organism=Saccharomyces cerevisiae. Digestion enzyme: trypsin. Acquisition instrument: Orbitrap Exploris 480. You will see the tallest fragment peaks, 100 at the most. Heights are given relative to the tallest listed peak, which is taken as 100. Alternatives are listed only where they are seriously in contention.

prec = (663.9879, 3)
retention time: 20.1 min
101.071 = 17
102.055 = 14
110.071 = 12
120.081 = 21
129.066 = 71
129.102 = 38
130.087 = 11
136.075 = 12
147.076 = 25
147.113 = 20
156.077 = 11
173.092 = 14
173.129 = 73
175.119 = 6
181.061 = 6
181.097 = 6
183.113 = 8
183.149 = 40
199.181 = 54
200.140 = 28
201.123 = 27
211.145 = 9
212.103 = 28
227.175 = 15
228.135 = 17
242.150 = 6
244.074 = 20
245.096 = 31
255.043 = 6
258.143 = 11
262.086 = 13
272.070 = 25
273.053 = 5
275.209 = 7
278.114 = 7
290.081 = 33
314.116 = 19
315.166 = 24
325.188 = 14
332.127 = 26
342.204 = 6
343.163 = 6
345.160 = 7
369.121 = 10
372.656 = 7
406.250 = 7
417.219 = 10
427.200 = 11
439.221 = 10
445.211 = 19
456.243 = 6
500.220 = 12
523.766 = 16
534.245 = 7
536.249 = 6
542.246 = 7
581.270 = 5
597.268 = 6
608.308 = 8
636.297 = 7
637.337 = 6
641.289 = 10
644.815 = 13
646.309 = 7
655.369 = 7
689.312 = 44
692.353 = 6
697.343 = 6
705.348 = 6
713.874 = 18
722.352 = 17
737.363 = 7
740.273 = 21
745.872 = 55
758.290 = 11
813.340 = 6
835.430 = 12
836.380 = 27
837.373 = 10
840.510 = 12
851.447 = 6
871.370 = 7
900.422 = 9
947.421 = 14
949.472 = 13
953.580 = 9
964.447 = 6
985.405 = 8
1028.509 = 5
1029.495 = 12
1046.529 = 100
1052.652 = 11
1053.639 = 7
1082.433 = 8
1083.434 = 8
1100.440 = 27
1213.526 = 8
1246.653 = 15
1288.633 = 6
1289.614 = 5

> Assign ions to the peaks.
102.055 -> a1 | 129.102 -> y1-H2O | 130.087 -> y1-NH3 | 147.113 -> y1 | 262.086 -> a2 | 272.070 -> b2-H2O | 275.209 -> y2 | 290.081 -> b2 | 314.116 -> int(PM(ox)S-H2O) | 315.166 -> int(INS) | 325.188 -> int(LPN) | 332.127 -> int(PM(ox)S) | 369.121 -> b3-H2O | 406.250 -> y3 | 445.211 -> int(LPM(ox)S) | 500.220 -> b4 | 523.766 -> y9^2 | 597.268 -> b5 | 608.308 -> y5 | 641.289 -> int(PNINSD) | 697.343 -> y12^2 | 713.874 -> y13-CH4SO^2 | 722.352 -> y6 | 737.363 -> y13-NH3^2 | 745.872 -> y13^2 | 813.340 -> b7-H2O | 835.430 -> y7 | 949.472 -> y8 | 1028.509 -> y9-H2O | 1029.495 -> y9-NH3 | 1046.529 -> y9 | 1246.653 -> y11

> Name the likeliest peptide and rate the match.
- EC(cam)PLPM(ox)SLPNINSDMKK, probability 0.99

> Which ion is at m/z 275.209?
That peak, m/z 275.209, is y2: the last 2 residues (KK), charge 1+.

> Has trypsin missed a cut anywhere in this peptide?
1 left uncut: after K16.